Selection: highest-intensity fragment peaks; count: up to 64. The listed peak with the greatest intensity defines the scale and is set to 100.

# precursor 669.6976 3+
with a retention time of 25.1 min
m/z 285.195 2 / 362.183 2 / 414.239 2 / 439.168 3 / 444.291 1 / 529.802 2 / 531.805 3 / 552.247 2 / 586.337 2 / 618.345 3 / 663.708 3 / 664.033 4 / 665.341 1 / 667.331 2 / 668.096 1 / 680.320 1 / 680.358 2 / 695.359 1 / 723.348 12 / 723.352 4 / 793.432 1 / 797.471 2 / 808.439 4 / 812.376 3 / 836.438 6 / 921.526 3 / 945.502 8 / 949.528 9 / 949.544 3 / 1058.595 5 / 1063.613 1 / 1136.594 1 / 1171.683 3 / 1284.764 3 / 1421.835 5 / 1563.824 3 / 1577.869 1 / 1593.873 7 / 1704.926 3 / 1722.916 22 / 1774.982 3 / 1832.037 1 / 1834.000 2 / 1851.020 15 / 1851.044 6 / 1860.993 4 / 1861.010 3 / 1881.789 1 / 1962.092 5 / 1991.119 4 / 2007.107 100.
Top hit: [Carbamidomethyl]-VKEGDHIIIGQC[Carbamidomethyl]RPLSK
Match probability: 40%
Next best: [Carbamidomethyl]-VKEGDHLIIGQC[Carbamidomethyl]RPLSK, 40%; VK[Carbamidomethyl]EGDHIIIGQC[Carbamidomethyl]RPLSK, 10%
Peak labels (first sequence): 2007.11 = precursor; 1722.92 = y15; 1851.02 = y16; 723.35 = b6; 949.53 = b8; 945.50 = y8; 1593.87 = y14; 836.44 = b7; 1421.84 = y12; 1058.60 = y9; 808.44 = a7; 1860.99 = b16; 664.03 = precursor-NH3^3; 921.53 = a8; 1563.82 = b13; 1171.68 = y10; 1704.93 = y15-H2O; 663.71 = precursor-H2O^3; 1284.76 = y11; 531.81 = b9^2; 1834.00 = y16-NH3; 285.20 = b2; 586.34 = y10^2; 414.24 = b3; 362.18 = b6^2; 529.80 = y9^2; 444.29 = y4; 695.36 = b12-H2O^2

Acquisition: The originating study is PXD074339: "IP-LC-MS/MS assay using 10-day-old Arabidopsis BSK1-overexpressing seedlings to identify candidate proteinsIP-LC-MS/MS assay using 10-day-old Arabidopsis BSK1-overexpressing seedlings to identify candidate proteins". Species sampled: Arabidopsis thaliana. The sample: material: seedlings; time: 10 days; extract: anti-GFP immunoprecipitation. The digest was prepared with trypsin. Spectra from timsTOF Pro, fragmentation method CID.